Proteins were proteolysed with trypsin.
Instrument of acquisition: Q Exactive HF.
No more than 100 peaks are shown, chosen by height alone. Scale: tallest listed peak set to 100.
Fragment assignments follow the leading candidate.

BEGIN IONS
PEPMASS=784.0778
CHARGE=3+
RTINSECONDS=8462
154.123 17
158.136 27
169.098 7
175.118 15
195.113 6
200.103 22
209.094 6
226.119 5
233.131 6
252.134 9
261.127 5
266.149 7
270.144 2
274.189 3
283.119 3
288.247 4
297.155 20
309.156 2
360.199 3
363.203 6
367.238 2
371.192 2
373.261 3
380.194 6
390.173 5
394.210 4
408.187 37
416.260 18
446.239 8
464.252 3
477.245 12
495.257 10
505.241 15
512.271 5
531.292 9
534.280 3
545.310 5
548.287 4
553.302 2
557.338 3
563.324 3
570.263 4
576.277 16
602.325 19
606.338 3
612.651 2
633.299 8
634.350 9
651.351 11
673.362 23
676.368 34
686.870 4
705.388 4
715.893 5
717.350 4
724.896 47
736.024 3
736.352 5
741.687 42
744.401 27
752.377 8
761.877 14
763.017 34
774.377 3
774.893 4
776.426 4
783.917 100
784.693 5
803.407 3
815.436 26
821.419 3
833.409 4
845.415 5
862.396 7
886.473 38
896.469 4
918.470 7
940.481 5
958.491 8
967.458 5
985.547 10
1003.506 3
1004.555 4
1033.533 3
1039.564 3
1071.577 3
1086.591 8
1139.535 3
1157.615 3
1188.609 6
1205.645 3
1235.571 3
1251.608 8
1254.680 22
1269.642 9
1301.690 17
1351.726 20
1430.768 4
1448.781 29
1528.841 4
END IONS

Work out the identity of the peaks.
- y1 +R, 175.12
- y2 +V, 274.19
- y4 +AA, 416.26
- y5 +D, 531.29
- y5++, 266.15
- y6 +A, 602.33
- y7 +A, 673.36
- y8 +A, 744.40
- y9 +A, 815.44
- y10 +A, 886.47
- y11 +V, 985.55
- y12 +T, 1086.59
- y13 +A, 1157.62
- y14 +P, 1254.68
- y15 +P, 1351.73
- y15++, 676.37
- y16 +P, 1448.78
- y16++, 724.90
- y24++, 1071.58
- b2 +(pyro)-QP, 209.09
- b4 +AQ, 408.19
- b5 +P, 505.24
- b6 +A, 576.28
- b7 +G, 633.30
- y16-H2O, 1430.77
- y16-H2O++, 715.89
- b4-H2O, 390.17
- a3, 252.13
- a4, 380.19
- a5, 477.25
- internal PA, 169.10
- internal PP, 195.11
- internal AQ, 200.10
- internal QP, 226.12
- internal PAT, 270.14
- internal PAQ, 297.16
- internal PPPA, 363.20
- internal PAQP, 394.21
- internal PATPP, 464.25
- internal PAGPAT, 495.26

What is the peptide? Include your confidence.
1. (pyro)-QPAQPAGPATPPPATVAAAAADAAVR (0.99)